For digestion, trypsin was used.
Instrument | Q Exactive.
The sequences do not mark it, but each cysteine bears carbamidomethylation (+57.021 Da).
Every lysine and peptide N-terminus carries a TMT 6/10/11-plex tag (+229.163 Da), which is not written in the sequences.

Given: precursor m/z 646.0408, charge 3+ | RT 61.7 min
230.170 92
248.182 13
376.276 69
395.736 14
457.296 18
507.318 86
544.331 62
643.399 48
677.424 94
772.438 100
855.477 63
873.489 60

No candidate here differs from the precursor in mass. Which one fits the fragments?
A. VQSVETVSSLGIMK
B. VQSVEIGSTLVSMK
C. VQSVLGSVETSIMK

The peptide is VQSVETVSSLGIMK (A).

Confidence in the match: 0.99
Peak labels: b5 772.438 | y4 677.424 | cleaved tag 230.170 | y2 507.318 | y1 376.276 | b6-H2O 855.477 | b3 544.331 | b6 873.489 | b4 643.399 | b2 457.296